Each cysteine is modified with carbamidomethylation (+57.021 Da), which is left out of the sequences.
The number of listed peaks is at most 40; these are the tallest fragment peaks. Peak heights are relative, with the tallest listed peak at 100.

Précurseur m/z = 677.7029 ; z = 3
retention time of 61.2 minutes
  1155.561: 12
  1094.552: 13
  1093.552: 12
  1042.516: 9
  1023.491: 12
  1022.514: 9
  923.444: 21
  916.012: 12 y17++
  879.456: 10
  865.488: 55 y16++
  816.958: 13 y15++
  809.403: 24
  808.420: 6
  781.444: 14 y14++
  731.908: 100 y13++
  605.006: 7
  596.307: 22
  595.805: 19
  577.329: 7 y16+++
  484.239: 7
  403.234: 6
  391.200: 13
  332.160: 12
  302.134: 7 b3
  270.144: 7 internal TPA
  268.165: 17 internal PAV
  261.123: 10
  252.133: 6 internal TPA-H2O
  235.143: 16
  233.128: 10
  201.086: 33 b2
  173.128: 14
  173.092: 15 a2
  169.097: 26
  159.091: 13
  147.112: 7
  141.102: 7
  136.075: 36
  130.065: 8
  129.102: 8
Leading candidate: AETPAVPVVESIPANQRPR (prob. 90%)
Modified residues: none | Formula: C88H147N27O28 | Monoisotopic mass: 2030.0909 Da | Precursor error: -2.0 ppm | Intensity explained: 44% | Backbone bonds with an ion: 5 of 18 | Protein: Transcription termination factor Rho (rho, A0A4Q5HGU7) | Position in protein: 237-255 | Measured neutral mass: 2030.087 Da | Order not shown by the fragments: A1-E2, P7-R19
Apparently also in the isolation window: YPAVNPIDSYSK, 2+, precursor 677.34. Ions: y1 = 147.112 | b2 = 261.123 | b3 = 332.160 | y4 = 484.239 | y7 = 809.403 | y8 = 923.444 | y9 = 1022.514 | y10 = 1093.552

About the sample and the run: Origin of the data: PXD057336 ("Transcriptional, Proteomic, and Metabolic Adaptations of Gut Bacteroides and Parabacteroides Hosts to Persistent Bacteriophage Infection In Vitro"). Protein cleavage by trypsin. Peptides were fragmented with HCD and the spectra were recorded on Orbitrap Exploris 480.